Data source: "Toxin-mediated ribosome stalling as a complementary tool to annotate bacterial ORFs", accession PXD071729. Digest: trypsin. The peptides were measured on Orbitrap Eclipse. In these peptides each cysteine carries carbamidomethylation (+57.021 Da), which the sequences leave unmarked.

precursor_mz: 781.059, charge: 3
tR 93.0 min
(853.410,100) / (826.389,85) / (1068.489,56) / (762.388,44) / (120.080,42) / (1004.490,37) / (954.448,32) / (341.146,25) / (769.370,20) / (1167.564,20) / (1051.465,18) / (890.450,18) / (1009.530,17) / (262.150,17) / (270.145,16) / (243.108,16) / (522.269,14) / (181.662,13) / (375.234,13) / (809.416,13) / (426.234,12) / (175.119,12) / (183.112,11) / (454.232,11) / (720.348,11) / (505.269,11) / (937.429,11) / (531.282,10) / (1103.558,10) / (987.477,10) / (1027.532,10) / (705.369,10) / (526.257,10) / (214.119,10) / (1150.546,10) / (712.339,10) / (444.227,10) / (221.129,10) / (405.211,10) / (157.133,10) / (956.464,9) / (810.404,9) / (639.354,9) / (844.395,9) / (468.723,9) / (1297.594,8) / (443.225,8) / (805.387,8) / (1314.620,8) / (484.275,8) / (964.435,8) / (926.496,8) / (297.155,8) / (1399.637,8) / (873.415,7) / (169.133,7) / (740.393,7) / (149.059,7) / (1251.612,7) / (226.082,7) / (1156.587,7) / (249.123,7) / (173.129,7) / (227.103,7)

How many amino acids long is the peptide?
Length: 21 residues.

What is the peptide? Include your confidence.
LSSPVTQNVTFVNQGGW(kyn)M(ox)LSR
Confidence in the match: 90%

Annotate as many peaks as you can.
120.080: immonium F; 173.129: a2; 175.119: y1; 183.112: b2-H2O; 214.119: NV internal; 221.129: TF-CO internal; 243.108: QN internal; 249.123: TF internal; 262.150: y2; 270.145: b3-H2O; 375.234: y3; 426.234: PVTQ internal; 443.225: VTQN internal; 468.723: y8-H2O++; 484.275: b5; 522.269: y4; 705.369: y6-CH4SO; 712.339: y5; 762.388: y7-CH4SO; 769.370: y6; 809.416: b8-H2O; 810.404: b8-NH3; 826.389: y7; 890.450: y8-CH4SO; 926.496: b9; 937.429: y8-NH3; 954.448: y8; 1004.490: y9-CH4SO; 1009.530: b10-H2O; 1027.532: b10; 1051.465: y9-NH3; 1068.489: y9; 1103.558: y10-CH4SO; 1150.546: y10-NH3; 1156.587: b11-H2O; 1167.564: y10; 1297.594: y11-NH3; 1314.620: y11

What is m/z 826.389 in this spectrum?
The ion at m/z 826.389 is y7, corresponding to the last 7 residues (GGWMLSR), charge 1+.

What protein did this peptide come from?
Low molecular weight antigen MTB12 (mtb12, P9WIN7), residues 136 to 156.